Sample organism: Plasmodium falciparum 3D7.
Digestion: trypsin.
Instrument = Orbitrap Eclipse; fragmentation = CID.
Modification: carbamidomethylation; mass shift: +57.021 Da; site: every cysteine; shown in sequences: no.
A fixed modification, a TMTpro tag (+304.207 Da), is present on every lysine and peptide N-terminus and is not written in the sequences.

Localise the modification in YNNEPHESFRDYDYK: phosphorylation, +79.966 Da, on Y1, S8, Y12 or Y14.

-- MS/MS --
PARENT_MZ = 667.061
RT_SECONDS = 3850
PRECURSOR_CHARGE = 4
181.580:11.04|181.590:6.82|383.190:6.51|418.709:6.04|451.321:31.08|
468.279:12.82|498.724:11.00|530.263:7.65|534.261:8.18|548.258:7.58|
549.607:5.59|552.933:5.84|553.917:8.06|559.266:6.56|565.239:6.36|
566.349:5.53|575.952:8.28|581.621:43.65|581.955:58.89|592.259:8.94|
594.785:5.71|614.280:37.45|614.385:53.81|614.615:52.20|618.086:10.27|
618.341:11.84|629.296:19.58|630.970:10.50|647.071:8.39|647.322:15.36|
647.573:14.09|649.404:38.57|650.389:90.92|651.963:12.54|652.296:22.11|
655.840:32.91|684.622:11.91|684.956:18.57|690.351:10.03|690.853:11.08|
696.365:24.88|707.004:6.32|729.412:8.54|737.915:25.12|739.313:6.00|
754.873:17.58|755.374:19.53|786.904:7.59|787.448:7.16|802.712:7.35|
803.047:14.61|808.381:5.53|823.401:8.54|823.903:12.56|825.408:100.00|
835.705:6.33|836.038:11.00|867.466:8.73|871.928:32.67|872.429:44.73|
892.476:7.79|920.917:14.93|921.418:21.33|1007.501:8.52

Putting the modification on S8 matches y7(2+) at 655.840, y4 at 892.476 and y5 at 1007.501; putting it on Y12 does not. The site that agrees with y2 at 614.385, y7(2+) at 655.840 and b13(3+) at 684.622 is S8 and not Y14. The ions y11(3+) at 614.280, b3 at 696.365 and b4 at 825.408 fit S8 and not Y1. The site of modification is S8; the peptide is YNNEPHES[Phospho]FRDYDYK.

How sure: firm, 99%
Assigned peaks: 451.321 y1 | 468.279 b1 | 530.263 b6(2+) | 594.785 b7(2+) | 614.280 y11(3+) | 614.385 y2 | 614.615 y11(3+) 13C | 629.296 b8-H3PO4(2+) | 647.322 y7-NH3(2+) | 655.840 y7(2+) | 684.622 b13(3+) | 684.956 b13(3+) 13C | 690.351 y8-H3PO4(2+) | 690.853 y8-H3PO4(2+) 13C | 696.365 b3 | 729.412 y3 | 754.873 y9-H3PO4(2+) | 755.374 y9-H3PO4(2+) 13C | 808.381 b4-NH3 | 823.401 y10-H3PO4(2+) | 823.903 y10-H3PO4(2+) 13C | 825.408 b4 | 871.928 y11-H3PO4(2+) | 872.429 y11-H3PO4(2+) 13C | 892.476 y4 | 920.917 y11(2+) | 921.418 y11(2+) 13C | 1007.501 y5